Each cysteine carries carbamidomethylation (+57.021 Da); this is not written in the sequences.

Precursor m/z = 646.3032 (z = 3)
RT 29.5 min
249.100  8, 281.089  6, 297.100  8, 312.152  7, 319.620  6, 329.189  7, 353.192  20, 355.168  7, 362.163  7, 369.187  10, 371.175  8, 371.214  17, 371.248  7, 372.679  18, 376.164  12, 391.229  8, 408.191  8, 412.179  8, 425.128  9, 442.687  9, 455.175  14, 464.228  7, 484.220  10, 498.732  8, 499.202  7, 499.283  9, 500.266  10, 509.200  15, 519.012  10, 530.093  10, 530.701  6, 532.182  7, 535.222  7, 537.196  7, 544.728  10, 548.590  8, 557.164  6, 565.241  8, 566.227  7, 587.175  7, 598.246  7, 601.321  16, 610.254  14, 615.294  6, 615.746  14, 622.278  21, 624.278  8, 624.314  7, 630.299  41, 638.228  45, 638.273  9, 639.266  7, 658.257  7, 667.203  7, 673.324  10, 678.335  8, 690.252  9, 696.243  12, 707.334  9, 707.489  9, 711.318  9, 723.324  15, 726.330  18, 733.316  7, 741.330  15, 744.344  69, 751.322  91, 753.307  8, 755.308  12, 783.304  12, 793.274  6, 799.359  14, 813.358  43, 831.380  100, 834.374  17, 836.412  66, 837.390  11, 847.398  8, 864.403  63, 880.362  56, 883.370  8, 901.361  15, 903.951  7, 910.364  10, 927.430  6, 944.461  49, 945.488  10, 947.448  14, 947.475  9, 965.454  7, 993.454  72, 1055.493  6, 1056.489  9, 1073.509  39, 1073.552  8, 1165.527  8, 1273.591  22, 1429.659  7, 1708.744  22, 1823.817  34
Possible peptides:
1. LPCHGGEIELSNMQHSK (99%)
Mods: only the fixed ones
Molecular formula: C80H129N25O27S2
Calculated mass: 1935.8931 Da
Bonds covered: 10 of 16
Neutral mass: 1935.888 Da
Fragment matches: 353.192 is y3-H2O, 371.175 is b3, 372.679 is y6²⁺, 376.164 is b7²⁺, 464.228 is y8-NH3²⁺, 622.278 is b6, 630.299 is y5, 711.318 is b13-NH3²⁺, 723.324 is a7, 726.330 is y6-H2O, 733.316 is b7-H2O, 744.344 is y6, 751.322 is b7, 813.358 is y7-H2O, 831.380 is y7, 836.412 is a8, 864.403 is b8, 927.430 is y8-NH3, 944.461 is y8, 965.454 is a9, 993.454 is b9, 1055.493 is y9-H2O, 1056.489 is y9-NH3, 1073.509 is y9, 1429.659 is y13, 1708.744 is y15-H2O, 1823.817 is y16

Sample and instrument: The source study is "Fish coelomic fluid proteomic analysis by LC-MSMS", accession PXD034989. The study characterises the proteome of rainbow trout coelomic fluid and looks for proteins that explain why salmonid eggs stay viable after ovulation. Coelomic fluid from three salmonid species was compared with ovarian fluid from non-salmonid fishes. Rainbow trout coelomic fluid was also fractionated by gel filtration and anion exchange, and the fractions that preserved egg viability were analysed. Peptides were produced with trypsin as the protease. Analysis was carried out on timsTOF Pro.